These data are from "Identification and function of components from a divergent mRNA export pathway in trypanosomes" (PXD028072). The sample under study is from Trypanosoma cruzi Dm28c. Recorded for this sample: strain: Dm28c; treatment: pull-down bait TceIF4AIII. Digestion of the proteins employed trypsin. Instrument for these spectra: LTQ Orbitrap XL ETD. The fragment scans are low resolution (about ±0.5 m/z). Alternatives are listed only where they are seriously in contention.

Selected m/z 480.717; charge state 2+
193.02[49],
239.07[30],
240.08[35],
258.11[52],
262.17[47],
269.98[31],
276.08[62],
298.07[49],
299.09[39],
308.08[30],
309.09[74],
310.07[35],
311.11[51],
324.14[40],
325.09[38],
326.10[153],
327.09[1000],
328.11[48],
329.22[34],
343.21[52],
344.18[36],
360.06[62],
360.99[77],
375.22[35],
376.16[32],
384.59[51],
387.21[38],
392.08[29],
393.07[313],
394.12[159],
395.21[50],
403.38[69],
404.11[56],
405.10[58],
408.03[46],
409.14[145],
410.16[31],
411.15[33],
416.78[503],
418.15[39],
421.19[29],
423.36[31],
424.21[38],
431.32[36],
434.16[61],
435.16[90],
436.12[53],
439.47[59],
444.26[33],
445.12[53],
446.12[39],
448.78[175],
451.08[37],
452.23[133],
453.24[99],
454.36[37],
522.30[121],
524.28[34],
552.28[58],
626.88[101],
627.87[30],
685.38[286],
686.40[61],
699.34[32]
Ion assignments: y2 = 262.17; y3 = 409.14; y4 = 522.30; y5 = 685.38; y6^2 = 416.78; y7^2 = 452.23; b3 = 276.08; b5 = 552.28; b6 = 699.34; b3-H2O = 258.11; b4-H2O = 421.19; y3+i = 410.16; y5+i = 686.40
Best candidate: GAM[Oxidation]YLM[Oxidation]SR (99%)
Formula: C39H65N11O13S2
Share of listed intensity explained: 28%
Bonds covered: 6 of 7